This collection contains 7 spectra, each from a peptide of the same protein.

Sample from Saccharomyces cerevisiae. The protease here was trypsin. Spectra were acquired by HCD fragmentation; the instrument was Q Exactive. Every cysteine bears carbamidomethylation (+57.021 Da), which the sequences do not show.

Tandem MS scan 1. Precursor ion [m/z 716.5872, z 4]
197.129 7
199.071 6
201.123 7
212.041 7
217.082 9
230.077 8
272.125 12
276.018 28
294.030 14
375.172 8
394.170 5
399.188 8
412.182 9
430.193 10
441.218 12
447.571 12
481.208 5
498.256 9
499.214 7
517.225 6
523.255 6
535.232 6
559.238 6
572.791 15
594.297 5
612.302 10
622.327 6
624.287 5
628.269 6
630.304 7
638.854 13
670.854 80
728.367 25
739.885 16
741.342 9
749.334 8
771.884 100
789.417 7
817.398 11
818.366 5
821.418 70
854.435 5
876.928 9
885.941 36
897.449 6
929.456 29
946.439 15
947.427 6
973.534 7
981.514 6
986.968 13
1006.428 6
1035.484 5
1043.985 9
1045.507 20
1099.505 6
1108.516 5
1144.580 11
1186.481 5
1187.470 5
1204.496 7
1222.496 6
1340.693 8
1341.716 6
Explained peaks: 771.884 (y13++) | 670.854 (y11++) | 821.418 (y14++) | 885.941 (y15++) | 929.456 (y16++) | 728.367 (y12++) | 1045.507 (y8) | 739.885 (y13-CH4SO++) | 572.791 (y9++) | 946.439 (y7) | 638.854 (y11-CH4SO++) | 986.968 (y17++) | 441.218 (y3) | 447.571 (y11+++) | 272.125 (b3-H2O) | 817.398 (y6) | 1144.580 (y9) | 430.193 (b5-H2O) | 217.082 (internal SE) | 876.928 (y15-H2O++) | 1043.985 (y18++) | 1340.693 (y11) | 399.188 (internal VSDP) | 230.077 (internal ND) | 1204.496 (b12-H2O) | 201.123 (internal SL) | 197.129 (internal PV) | 630.304 (b7-H2O) | 789.417 (y14-CH4SO++) | 622.327 (y10++) | 517.225 (b6-H2O) | 523.255 (y8++) | 1222.496 (b12) | 199.071 (internal SE-H2O) | 981.514 (y8-CH4SO) | 1006.428 (b10) | 1099.505 (y19-H2O++) | 897.449 (y16-CH4SO++) | 535.232 (b6) | 1108.516 (y19++) | 1035.484 (y18-NH3++)
Match: STTSASLENDSEVSDPVVVETM(ox)KHER (prob. 0.99)

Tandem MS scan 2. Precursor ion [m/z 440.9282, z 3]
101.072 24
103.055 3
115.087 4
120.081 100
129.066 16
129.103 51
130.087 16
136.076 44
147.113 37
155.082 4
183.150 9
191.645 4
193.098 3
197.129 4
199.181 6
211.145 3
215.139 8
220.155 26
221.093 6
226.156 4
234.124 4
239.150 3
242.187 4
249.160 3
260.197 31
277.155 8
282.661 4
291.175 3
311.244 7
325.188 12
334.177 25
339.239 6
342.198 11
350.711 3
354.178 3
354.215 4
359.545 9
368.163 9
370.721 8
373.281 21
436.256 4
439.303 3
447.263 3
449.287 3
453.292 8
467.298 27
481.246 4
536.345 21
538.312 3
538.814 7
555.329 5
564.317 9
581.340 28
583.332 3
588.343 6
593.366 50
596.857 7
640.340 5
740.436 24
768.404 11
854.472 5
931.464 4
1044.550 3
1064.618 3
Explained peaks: 120.081 (immonium F) | 129.103 (y1-H2O) | 593.366 (y5) | 136.076 (immonium Y) | 147.113 (y1) | 260.197 (y2) | 581.340 (b6) | 467.298 (b5) | 334.177 (internal GYL) | 101.072 (a2) | 740.436 (y6) | 373.281 (y3) | 536.345 (y4) | 129.066 (b2) | 130.087 (y1-NH3) | 325.188 (internal PIN) | 768.404 (b8-NH3) | 183.150 (internal PI-CO) | 564.317 (b6-NH3) | 368.163 (internal FGY) | 277.155 (internal YL) | 370.721 (y6++) | 596.857 (y10++) | 588.343 (y10-NH3++) | 221.093 (internal GY) | 339.239 (internal KPI) | 854.472 (y7) | 354.215 (b4) | 242.187 (y2-H2O) | 226.156 (internal KP) | 481.246 (internal FGYL) | 931.464 (b9-NH3) | 282.661 (b6-NH3++) | 447.263 (internal GYLI) | 193.098 (internal GY-CO) | 211.145 (internal PI) | 249.160 (internal YL-CO) | 291.175 (b6++) | 439.303 (a5) | 239.150 (b3-H2O) | 1044.550 (b10-NH3) | 1064.618 (y9) | 449.287 (b5-H2O)
Match: GAKPINFGYLIK (prob. 0.99)

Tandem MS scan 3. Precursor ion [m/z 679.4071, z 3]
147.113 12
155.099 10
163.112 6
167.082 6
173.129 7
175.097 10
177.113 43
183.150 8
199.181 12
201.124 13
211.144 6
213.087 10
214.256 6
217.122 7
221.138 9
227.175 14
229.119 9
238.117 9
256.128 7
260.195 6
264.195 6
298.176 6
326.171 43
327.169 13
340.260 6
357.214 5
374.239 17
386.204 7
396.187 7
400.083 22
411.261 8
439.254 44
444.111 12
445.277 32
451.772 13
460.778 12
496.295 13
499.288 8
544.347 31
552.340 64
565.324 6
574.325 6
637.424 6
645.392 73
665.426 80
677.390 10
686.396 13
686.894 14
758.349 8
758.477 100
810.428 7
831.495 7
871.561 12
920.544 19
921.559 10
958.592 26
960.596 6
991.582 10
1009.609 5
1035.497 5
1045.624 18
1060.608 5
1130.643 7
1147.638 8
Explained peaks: 758.477 (y7) | 665.426 (b6) | 645.392 (y6) | 552.340 (b5) | 439.254 (b4) | 326.171 (b3) | 445.277 (y4) | 544.347 (y5) | 958.592 (y9) | 920.544 (b9) | 1045.624 (y10) | 374.239 (y3) | 686.894 (y14++ M+1) | 227.175 (internal II) | 686.396 (y14++) | 201.124 (internal SI) | 871.561 (y8) | 147.113 (y1) | 199.181 (internal II-CO) | 677.390 (y14-H2O++) | 213.087 (b2) | 991.582 (b10) | 238.117 (internal PSA-H2O) | 411.261 (a4) | 183.150 (internal PI-CO) | 1147.638 (b12-H2O) | 256.128 (internal PSA) | 173.129 (internal SI-CO) | 386.204 (internal TVAN) | 831.495 (b8-H2O) | 298.176 (a3) | 260.195 (y2) | 211.144 (internal PI) | 637.424 (a6) | 340.260 (internal IIL) | 357.214 (y3-NH3) | 1060.608 (b11-H2O)
Match: DPIILIPSAASSILTVANIK (prob. 0.99)

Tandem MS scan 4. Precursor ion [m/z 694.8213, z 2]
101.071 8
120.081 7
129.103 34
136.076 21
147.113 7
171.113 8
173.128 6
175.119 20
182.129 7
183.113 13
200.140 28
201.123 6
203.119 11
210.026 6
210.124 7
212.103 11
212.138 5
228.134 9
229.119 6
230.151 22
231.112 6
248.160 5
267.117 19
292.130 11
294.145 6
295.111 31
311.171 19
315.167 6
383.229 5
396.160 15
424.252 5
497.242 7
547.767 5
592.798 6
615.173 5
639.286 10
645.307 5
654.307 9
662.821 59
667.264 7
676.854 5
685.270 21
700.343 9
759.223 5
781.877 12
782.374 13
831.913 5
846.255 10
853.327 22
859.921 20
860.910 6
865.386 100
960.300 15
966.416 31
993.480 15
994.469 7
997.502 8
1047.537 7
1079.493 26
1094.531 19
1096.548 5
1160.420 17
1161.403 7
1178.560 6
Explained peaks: 865.386 (y6) | 662.821 (precursor-CH4SO++) | 295.111 (b2) | 136.076 (immonium Y) | 175.119 (y1) | 267.117 (a2) | 1094.531 (y8) | 993.480 (y7) | 396.160 (b3) | 639.286 (y4) | 120.081 (immonium F) | 497.242 (y7++) | 231.112 (b2-CH4SO) | 547.767 (y8++)
Match: M(ox)FTKPEYWDR (prob. 0.99)

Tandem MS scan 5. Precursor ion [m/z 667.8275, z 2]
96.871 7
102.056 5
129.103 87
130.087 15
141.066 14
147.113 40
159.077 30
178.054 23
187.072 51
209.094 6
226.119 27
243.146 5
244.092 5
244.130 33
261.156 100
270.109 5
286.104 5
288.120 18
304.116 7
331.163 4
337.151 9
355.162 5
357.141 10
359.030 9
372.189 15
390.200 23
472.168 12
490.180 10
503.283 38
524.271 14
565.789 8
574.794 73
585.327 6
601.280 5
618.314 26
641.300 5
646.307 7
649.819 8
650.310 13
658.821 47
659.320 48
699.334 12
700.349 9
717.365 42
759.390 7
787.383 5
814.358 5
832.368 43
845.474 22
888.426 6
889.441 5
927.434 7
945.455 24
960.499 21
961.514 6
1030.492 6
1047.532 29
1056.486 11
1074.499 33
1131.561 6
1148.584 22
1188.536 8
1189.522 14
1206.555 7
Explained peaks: 261.156 (y2) | 129.103 (y1-H2O) | 574.794 (y10++) | 187.072 (b2) | 659.320 (precursor-NH3++) | 658.821 (precursor-H2O++) | 832.368 (b8) | 147.113 (y1) | 503.283 (y4) | 1074.499 (b10) | 244.130 (y2-NH3) | 159.077 (a2) | 1047.532 (y9) | 618.314 (y5) | 945.455 (b9) | 390.200 (y3) | 1148.584 (y10) | 845.474 (y7) | 960.499 (y8) | 288.120 (b3) | 372.189 (y3-H2O) | 130.087 (y1-NH3) | 524.271 (y9++) | 699.334 (b7-H2O) | 472.168 (b5-H2O) | 1056.486 (b10-H2O) | 357.141 (b4-H2O) | 490.180 (b5) | 700.349 (y6-NH3) | 1188.536 (b11) | 565.789 (y10-H2O++) | 304.116 (internal TSD) | 927.434 (b9-H2O) | 1131.561 (y10-NH3) | 243.146 (y2-H2O) | 102.056 (immonium E) | 270.109 (b3-H2O) | 814.358 (b8-H2O) | 244.092 (internal EN) | 601.280 (y5-NH3) | 286.104 (internal TSD-H2O) | 331.163 (internal SDK)
Match: GETSDKVDIENK (prob. 0.99)

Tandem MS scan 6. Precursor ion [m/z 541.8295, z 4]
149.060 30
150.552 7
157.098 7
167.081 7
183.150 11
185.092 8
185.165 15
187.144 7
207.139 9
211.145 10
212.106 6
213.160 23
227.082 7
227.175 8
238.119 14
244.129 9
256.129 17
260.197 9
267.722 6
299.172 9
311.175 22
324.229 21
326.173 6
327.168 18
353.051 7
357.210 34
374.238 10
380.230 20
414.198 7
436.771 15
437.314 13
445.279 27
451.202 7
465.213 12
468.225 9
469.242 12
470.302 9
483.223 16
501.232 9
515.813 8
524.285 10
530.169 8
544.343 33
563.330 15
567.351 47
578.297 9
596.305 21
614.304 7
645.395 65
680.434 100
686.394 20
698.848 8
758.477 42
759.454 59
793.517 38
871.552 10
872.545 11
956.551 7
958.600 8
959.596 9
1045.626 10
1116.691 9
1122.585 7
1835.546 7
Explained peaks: 680.434 (b6) | 645.395 (y6) | 567.351 (b5) | 758.477 (y7) | 793.517 (b7) | 357.210 (y3-NH3) | 544.343 (y5) | 445.279 (y4) | 324.229 (internal PII) | 686.394 (y14++) | 327.168 (internal PSAA) | 256.129 (internal PSA) | 238.119 (internal PSA-H2O) | 437.314 (internal PIIL) | 183.150 (internal PI-CO) | 374.238 (y3) | 871.552 (y8) | 211.145 (internal PI) | 1045.626 (y10) | 959.596 (b9-H2O) | 244.129 (b2) | 260.197 (y2) | 299.172 (internal ANI) | 501.232 (internal PSAASS) | 958.600 (y9) | 185.092 (internal PS) | 227.175 (internal II) | 515.813 (b10-H2O++) | 414.198 (internal PSAAS) | 157.098 (internal PS-CO) | 167.081 (internal PS-H2O) | 326.173 (internal DPI)
Match: KDPIILIPSAASSILTVANIK (prob. 0.99)

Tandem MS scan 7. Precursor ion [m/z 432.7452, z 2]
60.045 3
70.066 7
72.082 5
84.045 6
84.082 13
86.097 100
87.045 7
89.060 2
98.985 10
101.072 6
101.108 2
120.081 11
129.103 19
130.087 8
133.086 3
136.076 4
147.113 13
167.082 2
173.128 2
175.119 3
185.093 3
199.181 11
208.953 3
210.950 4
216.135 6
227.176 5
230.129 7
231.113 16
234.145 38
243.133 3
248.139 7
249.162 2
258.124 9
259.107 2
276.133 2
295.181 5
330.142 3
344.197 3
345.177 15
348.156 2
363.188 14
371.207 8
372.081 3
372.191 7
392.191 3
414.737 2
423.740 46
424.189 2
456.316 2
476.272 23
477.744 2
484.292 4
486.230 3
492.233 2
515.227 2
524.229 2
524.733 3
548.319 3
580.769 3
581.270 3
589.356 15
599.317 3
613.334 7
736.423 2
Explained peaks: 86.097 (immonium L/I) | 423.740 (precursor-H2O++) | 234.145 (y2) | 476.272 (y4) | 129.103 (y1-H2O) | 589.356 (y5) | 345.177 (y3-H2O) | 363.188 (y3) | 147.113 (y1) | 84.082 (immonium K-NH3) | 120.081 (immonium F) | 199.181 (internal LL-CO) | 258.124 (b2-H2O) | 130.087 (y1-NH3) | 371.207 (b3-H2O) | 613.334 (b5-H2O) | 372.191 (b3-NH3) | 230.129 (y4-NH3++) | 248.139 (a2) | 216.135 (y2-H2O) | 101.072 (a1) | 84.045 (immonium E-H2O) | 227.176 (internal LL) | 295.181 (y5++) | 484.292 (b4-H2O) | 60.045 (immonium S) | 243.133 (internal LE) | 276.133 (b2) | 259.107 (b2-NH3) | 736.423 (y6) | 101.108 (immonium K)
Match: QFLLESK (prob. 0.99)

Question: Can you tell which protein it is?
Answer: Cell division control protein 73 (CDC73, Q06697).

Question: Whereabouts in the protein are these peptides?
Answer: GETSDKVDIENK (125-136), STTSASLENDSEVSDPVVVETMKHER (147-172), GAKPINFGYLIK (183-194), KDPIILIPSAASSILTVANIK (236-256), DPIILIPSAASSILTVANIK (237-256), QFLLESK (257-263), MFTKPEYWDR (301-310).

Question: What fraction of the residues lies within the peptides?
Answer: They cover 88 of 393 residues (22%).